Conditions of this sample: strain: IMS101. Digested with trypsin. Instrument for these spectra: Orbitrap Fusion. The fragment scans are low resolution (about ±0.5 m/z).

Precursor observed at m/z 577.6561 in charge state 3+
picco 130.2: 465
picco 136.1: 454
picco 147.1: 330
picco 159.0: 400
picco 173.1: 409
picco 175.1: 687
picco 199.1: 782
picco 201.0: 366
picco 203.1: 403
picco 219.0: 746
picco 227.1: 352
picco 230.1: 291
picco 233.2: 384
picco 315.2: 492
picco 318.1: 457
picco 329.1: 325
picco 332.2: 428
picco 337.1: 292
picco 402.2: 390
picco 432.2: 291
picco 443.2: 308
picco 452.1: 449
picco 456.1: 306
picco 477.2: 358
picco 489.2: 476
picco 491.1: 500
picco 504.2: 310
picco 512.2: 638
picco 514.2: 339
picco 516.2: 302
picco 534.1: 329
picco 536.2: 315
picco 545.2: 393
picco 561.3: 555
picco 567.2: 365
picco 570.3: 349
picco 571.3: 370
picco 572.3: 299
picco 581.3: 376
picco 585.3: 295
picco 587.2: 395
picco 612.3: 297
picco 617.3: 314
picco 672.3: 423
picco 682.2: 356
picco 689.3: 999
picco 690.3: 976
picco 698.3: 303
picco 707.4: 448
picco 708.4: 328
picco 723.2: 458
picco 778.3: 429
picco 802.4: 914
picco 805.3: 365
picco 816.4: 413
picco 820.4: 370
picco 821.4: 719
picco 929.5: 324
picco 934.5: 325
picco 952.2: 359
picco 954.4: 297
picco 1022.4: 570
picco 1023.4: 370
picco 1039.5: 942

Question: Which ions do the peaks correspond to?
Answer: 147.1 is y1 +K, 315.2 is y3 +PA, 402.2 is y4 +S, 489.2 is y5 +S, 689.3 is y7 +TV, 802.4 is y8 +I, 203.1 is b2 +TT, 504.2 is b5 +VSD, 617.3 is b6 +I, 816.4 is b8 +AQ, 929.5 is b9 +I, 175.1 is a2, 672.3 is y13(2+) or y7-NH3

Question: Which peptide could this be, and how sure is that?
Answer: TTVSDIAQIITVSSPAK
How sure: 0.99

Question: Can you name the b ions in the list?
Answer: b2, b5, b6, b8 and b9.